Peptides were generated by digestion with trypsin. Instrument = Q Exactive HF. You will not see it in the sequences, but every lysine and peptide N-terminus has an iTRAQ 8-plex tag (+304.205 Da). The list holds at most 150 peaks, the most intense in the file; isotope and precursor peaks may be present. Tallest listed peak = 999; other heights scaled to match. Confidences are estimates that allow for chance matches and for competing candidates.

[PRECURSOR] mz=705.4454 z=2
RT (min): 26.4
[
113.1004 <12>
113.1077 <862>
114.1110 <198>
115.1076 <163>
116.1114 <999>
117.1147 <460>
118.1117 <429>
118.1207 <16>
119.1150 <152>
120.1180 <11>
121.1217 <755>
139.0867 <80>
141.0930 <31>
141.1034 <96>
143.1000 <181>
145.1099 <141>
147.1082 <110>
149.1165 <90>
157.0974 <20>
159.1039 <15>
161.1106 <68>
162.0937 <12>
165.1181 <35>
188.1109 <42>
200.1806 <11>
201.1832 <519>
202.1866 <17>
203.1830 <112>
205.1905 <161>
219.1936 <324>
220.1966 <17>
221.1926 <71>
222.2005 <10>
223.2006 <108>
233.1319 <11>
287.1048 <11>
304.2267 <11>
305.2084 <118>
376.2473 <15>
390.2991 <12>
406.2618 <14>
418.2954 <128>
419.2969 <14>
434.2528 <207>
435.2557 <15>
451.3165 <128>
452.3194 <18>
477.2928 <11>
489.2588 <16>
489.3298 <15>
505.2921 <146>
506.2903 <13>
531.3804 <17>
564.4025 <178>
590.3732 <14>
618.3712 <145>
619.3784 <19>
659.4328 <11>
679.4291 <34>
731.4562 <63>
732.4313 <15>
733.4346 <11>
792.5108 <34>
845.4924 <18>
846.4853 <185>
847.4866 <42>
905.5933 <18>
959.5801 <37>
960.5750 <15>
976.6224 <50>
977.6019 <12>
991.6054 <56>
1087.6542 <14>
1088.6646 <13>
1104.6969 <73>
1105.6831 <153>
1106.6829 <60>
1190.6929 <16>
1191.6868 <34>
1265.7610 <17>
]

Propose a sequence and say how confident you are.
EALLDIK
Certainty: 0.90
Lower-ranked matches: EAILDIK, probability 0.05
Mass alone cannot separate the I and L versions.

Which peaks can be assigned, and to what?
reporter ion (113.1077), reporter ion (114.1110), reporter ion (115.1076), reporter ion (116.1114), reporter ion (117.1147), reporter ion (118.1117), reporter ion (118.1207), reporter ion (119.1150), reporter ion (120.1180), reporter ion (121.1217), a1 (406.2618), b1 (434.2528), b1 isotope (435.2557), y1 (451.3165), y1 isotope (452.3194), a2 (477.2928), b2 (505.2921), y2 (564.4025), a3 (590.3732), b3 (618.3712), b3 isotope (619.3784), y3 (679.4291), b4 (731.4562), y4 (792.5108), b5 (846.4853), b5 isotope (847.4866), y5 (905.5933), b6 (959.5801), b6 isotope (960.5750), y6 (976.6224)

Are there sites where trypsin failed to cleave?
None were missed.

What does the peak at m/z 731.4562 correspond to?
The signal at m/z 731.4562 is annotated b4: the first 4 residues (EALL), charge 1+.

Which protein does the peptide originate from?
Protein kinase C and casein kinase substrate in neurons 1a (A0A3Q1F9L7), residues 246 to 252; it is shared, with other genes numbering 1.

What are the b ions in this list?
b1, b2, b3, b4, b5 and b6.